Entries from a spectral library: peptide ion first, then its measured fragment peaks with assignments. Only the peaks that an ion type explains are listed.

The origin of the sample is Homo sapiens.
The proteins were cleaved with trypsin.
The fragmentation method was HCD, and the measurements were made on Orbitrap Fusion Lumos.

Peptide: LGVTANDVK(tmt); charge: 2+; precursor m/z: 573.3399
143.12=3 = a2+
145.10=14 = internal TA-CO
157.10=3 = internal GV
171.11=12 = b2+
173.09=9 = internal TA
173.13=4 = internal VT-CO
183.11=7 = internal VT-H2O
186.09=2 = internal AN
201.12=9 = internal VT
230.08=5 = internal ND
230.17=31 = intact tag
240.13=14 = internal GVT-H2O
254.15=4 = internal VTA-H2O
258.14=14 = internal GVT
270.18=7 = b3+
272.16=3 = internal VTA
287.13=3 = internal TAN
301.11=4 = internal AND
329.15=3 = internal NDV
329.18=3 = internal GVTA
353.22=9 = b4-H2O+
371.23=6 = b4+
376.28=100 = y1+
402.16=7 = internal TAND
424.26=2 = b5-H2O+
442.26=2 = b5+
475.34=96 = y2+
590.37=48 = y3+
686.41=3 = y4-H2O+
687.39=12 = y4-NH3+
704.41=80 = y4+
757.44=2 = y5-H2O+
758.42=6 = y5-NH3+
775.45=61 = y5+
858.49=4 = y6-H2O+
859.47=6 = y6-NH3+
876.50=47 = y6+
1032.59=5 = y8+
Match confidence: 99%